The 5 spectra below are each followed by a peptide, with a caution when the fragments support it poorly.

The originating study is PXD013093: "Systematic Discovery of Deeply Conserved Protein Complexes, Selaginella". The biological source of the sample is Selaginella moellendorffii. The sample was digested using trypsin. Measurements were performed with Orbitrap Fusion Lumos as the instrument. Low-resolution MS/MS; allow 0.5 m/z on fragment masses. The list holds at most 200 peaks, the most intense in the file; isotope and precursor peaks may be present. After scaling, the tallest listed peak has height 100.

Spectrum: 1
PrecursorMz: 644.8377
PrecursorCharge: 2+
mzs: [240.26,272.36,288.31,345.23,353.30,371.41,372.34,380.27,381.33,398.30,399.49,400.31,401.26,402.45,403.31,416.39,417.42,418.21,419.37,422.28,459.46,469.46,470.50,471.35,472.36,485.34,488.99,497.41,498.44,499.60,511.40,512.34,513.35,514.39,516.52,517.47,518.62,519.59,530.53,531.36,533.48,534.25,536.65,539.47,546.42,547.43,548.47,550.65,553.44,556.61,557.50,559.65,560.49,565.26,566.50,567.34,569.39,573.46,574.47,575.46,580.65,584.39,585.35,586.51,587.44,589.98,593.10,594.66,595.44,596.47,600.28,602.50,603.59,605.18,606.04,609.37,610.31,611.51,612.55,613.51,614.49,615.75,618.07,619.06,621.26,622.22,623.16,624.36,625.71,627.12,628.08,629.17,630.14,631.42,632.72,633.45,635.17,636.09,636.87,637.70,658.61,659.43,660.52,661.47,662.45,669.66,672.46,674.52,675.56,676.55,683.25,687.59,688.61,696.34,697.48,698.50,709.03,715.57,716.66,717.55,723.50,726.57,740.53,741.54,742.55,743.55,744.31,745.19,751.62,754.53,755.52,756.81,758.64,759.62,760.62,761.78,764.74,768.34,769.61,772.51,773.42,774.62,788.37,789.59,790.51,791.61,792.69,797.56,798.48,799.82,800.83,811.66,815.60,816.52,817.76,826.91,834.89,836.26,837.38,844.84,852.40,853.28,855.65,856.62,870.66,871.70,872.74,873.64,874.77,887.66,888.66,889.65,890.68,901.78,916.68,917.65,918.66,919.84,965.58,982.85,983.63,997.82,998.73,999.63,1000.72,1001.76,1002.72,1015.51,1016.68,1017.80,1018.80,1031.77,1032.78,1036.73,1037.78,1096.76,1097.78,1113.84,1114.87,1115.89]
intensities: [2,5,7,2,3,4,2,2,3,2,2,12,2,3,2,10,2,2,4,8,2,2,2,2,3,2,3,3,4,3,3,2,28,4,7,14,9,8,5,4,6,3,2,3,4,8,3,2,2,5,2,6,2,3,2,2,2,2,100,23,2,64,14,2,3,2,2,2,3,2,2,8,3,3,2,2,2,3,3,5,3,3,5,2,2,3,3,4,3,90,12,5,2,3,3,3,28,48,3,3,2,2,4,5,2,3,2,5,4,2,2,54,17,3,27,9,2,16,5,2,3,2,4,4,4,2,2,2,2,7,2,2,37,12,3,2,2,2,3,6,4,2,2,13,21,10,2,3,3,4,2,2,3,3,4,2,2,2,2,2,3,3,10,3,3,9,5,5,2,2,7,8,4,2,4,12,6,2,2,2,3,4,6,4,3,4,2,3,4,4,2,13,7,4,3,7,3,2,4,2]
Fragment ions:
  288.31 y2+
  353.30 b4-H2O+
  371.41 b4+
  402.45 y3+
  513.35 y4-NH3+
  514.39 y4-NH3+ isotope
  530.53 y4+
  636.09 precursor-H2O++
  661.47 y5+
  662.45 y5+ isotope
  790.51 y6+
  791.61 y6+ isotope
Putative IDs:
1. GLTVQQ(+0.98)MQNLR (less likely, 35%)
2. GLTVQQMQN(+0.98)LR (less likely, 25%)
3. GLTVQ(+0.98)QMQNLR (less likely, 15%)
4. GLTVQQMQ(+0.98)NLR (less likely, 10%)
Neutral mass: 1287.661 Da

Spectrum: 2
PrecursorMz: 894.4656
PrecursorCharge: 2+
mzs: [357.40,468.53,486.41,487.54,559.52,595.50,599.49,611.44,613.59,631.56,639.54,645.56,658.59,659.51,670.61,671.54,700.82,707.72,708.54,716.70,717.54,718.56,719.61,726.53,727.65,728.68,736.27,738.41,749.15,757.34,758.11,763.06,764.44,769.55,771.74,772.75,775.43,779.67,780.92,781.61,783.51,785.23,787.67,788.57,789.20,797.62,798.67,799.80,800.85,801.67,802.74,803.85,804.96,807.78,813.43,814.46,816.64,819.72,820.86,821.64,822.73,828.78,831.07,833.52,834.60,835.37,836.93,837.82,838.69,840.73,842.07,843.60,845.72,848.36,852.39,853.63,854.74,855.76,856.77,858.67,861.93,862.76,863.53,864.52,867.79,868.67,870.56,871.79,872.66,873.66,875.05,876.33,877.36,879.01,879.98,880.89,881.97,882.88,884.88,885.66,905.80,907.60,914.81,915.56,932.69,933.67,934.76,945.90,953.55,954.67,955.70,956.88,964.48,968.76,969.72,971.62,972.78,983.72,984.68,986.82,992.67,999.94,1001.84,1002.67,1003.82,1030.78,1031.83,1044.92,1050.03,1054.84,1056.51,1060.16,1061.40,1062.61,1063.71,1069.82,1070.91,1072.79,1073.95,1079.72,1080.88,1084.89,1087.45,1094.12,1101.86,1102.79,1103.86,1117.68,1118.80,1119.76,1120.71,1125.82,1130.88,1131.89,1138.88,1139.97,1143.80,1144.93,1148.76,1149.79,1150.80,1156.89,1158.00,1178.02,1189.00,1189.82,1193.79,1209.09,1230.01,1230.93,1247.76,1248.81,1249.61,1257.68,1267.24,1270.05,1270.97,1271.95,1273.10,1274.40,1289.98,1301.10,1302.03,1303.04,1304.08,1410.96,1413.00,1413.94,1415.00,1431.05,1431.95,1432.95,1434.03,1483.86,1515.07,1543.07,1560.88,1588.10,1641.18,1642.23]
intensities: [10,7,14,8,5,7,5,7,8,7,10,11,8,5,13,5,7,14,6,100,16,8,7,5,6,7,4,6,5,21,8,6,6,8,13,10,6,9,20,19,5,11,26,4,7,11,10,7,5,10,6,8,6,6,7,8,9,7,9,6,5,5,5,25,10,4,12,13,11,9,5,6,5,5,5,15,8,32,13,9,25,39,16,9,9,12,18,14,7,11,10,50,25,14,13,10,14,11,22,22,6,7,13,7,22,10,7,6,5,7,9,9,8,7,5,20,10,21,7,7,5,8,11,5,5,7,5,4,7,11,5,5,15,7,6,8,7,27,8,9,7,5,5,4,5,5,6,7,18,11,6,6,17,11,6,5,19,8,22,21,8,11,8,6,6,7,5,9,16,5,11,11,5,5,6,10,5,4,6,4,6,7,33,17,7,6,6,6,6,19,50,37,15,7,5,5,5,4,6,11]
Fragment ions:
  559.52 b6+
  645.56 y6+
  658.59 b7+
  716.70 y7+
  717.54 y7+ isotope
  769.55 b8-H2O+
  787.67 y8+ or b8+
  870.56 b9-H2O+
  983.72 b10-H2O+ or y10-H2O+
  1001.84 y10+
  1002.67 y10+ isotope
  1054.84 b11-H2O+
  1072.79 b11+
  1073.95 b11+ isotope
  1125.82 b12-H2O+
  1130.88 y11+
  1131.89 y11+ isotope
  1143.80 b12+
  1144.93 b12+ isotope
  1230.01 y12+
  1230.93 y12+ isotope
Putative IDs:
1. DGIMAAVETIAAN(+0.98)GNIVK (less likely, 25%)
2. DGIMAAVETIAANGN(+0.98)IVK (less likely, 5%)
Neutral mass: 1786.917 Da

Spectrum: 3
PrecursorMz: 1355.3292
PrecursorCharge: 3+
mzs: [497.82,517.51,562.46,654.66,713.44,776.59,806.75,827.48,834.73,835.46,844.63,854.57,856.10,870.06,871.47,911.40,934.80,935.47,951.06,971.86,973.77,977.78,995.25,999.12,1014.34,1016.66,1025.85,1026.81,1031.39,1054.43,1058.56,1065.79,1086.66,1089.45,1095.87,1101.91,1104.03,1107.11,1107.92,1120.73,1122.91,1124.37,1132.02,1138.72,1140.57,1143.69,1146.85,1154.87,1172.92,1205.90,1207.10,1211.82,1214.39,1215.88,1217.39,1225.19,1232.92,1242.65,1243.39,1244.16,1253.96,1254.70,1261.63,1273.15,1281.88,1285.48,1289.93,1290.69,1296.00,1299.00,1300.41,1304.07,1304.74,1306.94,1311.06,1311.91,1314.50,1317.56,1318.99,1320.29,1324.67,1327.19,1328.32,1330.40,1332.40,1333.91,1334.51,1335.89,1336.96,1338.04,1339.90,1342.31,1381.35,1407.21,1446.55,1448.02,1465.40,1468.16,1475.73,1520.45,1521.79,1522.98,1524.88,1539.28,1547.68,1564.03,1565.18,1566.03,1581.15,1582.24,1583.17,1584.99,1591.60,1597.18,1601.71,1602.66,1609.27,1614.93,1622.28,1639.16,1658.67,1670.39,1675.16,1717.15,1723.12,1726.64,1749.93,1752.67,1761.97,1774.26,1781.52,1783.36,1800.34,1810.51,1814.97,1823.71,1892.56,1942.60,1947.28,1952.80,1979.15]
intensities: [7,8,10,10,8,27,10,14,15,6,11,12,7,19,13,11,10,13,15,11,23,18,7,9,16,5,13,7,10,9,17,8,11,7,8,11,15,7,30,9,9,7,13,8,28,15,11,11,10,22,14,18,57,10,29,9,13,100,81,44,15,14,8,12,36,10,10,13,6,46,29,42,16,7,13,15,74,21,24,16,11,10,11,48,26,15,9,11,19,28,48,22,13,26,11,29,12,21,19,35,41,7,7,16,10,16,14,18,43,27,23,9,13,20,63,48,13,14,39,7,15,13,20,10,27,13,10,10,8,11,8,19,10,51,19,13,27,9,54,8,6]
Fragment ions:
  517.51 y5+
  1016.66 b19-H2O++
  1025.85 b19++
  1086.66 y10+
  1138.72 b10+
  1214.39 y23++
  1242.65 y24++
  1261.63 y35+++
  1299.00 y25++
  1520.45 y29++
  1601.71 y30++
  1639.16 b31-H2O++
  1658.67 y31++
  1774.26 b33++
Putative IDs:
1. NPAYSDTLYIDTLIGPDTVNTMPGN(+0.98)ALEAFVDHGTLAR (more likely than not, 65%)
2. NPAYSDTLYIDTLIGPDTVN(+0.98)TMPGNALEAFVDHGTLAR (less likely, 10%)
Neutral mass: 4062.966 Da

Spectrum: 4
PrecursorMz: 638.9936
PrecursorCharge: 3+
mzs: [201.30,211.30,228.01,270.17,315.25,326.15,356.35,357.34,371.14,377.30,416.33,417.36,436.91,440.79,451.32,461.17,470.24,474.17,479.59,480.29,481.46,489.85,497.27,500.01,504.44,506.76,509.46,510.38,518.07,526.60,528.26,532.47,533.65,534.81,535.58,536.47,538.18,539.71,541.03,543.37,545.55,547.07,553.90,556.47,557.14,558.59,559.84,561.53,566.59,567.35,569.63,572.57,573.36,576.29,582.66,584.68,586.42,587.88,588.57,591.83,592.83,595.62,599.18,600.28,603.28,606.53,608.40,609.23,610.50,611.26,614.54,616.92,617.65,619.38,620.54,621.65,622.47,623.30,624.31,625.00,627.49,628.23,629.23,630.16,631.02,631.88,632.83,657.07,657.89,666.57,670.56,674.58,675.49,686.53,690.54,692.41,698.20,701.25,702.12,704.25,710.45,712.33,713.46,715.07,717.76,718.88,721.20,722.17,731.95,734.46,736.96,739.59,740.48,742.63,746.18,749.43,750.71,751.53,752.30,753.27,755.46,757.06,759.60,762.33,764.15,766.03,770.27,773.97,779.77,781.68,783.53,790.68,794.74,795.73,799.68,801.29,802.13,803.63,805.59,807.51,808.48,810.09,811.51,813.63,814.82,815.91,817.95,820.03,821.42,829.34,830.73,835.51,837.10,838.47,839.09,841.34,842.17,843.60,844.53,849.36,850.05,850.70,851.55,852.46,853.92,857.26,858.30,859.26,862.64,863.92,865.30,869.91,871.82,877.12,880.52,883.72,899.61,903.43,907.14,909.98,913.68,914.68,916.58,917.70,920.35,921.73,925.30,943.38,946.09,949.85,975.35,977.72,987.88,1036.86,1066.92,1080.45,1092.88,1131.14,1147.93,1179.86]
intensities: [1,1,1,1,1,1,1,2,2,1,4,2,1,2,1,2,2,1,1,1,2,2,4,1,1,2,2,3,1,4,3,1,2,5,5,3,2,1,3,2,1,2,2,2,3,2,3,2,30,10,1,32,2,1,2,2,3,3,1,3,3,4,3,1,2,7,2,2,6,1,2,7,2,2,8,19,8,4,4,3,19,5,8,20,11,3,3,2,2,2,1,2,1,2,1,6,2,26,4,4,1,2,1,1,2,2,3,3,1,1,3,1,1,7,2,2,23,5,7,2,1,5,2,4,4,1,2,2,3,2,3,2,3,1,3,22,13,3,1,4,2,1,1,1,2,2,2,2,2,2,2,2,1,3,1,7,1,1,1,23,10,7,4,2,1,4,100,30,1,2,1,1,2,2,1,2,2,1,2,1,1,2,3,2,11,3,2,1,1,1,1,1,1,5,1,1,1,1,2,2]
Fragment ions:
  566.59 y14-H2O+++
  572.57 y14+++
  629.23 y5-NH3+
  701.25 y11++
  750.71 y12++ or b13++
  801.29 y13++
  849.36 y14-H2O++ or y14-NH3++
  858.30 y14++
Putative IDs:
1. SLNTVW(+31.99)AQHLSDDLKR (highly likely, 90%)
Matched intensity: 32%
Neutral mass: 1913.959 Da
Residues whose order the peaks leave open: S1-L2, T4-V5, W6-R16

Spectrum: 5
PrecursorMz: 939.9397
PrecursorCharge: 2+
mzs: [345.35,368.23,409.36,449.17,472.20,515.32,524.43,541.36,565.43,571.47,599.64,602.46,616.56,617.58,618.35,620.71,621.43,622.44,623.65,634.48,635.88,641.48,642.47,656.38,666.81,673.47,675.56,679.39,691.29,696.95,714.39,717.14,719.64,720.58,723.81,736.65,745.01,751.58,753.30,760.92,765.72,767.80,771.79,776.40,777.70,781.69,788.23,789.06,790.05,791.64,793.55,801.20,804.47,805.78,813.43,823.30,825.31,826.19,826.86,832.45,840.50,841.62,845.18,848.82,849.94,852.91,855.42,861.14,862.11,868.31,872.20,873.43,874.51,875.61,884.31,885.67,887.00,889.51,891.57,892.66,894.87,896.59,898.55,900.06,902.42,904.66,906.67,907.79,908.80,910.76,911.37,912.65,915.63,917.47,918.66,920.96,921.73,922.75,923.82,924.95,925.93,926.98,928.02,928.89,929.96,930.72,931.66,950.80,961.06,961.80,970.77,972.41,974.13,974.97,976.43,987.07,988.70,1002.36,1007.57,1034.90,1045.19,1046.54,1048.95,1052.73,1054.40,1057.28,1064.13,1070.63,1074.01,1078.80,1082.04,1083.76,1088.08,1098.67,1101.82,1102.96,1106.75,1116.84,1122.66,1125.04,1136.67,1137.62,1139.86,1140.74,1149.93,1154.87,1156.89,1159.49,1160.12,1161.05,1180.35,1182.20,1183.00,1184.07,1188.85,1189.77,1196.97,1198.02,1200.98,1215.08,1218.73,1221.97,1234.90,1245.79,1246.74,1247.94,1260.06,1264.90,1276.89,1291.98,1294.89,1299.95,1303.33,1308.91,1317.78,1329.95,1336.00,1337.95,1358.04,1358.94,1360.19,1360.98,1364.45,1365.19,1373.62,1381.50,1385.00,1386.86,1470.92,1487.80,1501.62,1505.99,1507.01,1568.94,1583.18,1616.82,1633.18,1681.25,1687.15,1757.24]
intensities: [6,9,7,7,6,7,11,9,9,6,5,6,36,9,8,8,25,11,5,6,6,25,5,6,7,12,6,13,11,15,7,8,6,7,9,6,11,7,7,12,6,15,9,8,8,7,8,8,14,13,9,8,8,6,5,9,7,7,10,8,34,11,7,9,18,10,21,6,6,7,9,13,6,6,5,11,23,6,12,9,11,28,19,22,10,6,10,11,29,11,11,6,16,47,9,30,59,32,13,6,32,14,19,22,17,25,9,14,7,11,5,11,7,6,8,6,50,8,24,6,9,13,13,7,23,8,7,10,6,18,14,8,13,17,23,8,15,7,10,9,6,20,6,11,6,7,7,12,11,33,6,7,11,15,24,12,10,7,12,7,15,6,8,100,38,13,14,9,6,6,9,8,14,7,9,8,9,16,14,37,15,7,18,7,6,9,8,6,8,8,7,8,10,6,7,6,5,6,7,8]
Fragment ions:
  409.36 y3+
  524.43 y4+
  616.56 b6-H2O+
  634.48 b6+
  673.47 b7-H2O+
  891.57 b9+
  892.66 b9+ isotope
  988.70 y7+
  1101.82 y8+
  1102.96 y8+ isotope
  1188.85 y9+
  1189.77 y9+ isotope
  1245.79 y10+
  1246.74 y10+ isotope
  1337.95 b12-H2O+
  1358.94 y11+
  1470.92 b13+
  1505.99 y12+
Putative IDs:
1. TGNTFLGSLM(+15.99)W(+31.99)VDYAR (about even, 40%)
Neutral mass: 1877.865 Da